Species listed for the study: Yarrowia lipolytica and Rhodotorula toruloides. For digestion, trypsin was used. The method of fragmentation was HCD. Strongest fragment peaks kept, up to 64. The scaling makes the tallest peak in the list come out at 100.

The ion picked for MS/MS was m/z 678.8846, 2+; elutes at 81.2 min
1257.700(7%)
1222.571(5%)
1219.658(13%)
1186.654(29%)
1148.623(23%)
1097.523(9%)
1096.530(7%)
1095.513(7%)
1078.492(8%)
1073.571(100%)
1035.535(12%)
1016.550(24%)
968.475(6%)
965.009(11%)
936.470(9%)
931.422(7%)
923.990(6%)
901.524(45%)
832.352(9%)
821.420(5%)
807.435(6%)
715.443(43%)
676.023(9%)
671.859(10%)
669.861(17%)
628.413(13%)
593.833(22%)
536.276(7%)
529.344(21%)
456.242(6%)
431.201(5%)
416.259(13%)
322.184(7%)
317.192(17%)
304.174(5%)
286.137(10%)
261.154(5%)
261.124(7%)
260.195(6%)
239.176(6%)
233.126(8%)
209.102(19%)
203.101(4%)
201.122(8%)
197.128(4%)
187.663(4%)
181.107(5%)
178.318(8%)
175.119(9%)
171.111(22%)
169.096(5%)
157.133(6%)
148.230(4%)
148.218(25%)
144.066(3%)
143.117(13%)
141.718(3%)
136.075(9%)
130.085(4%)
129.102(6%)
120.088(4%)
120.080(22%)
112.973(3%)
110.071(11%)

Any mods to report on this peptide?
The answer is no.

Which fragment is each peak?
y_1 +R 175.119, y_3 +AA 317.192, y_4 +V 416.259, y_5 +L 529.344, y_6 +V 628.413, y_7 +S 715.443, y_8 +W 901.524, y_9 +D 1016.550, y_10 +G 1073.571, y_11 +I 1186.654, y_11^2+ 593.833, y_12 +A 1257.700, b_2 +VA 171.111, b_5 +IGD 456.242, a_2 143.117, internal IGD 286.137

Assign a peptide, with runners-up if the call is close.
VAIGDWSVLVAAR
Estimated confidence: confident, 99%
Another precursor seems to contribute: HALVDMSTIELK, charge 2, m/z 678.86; its peaks: b_2 209.102, y_2 260.195, b_3 322.184, y_8 936.470, y_9 1035.535, b_10 1097.523, y_10 1148.623, y_11 1219.658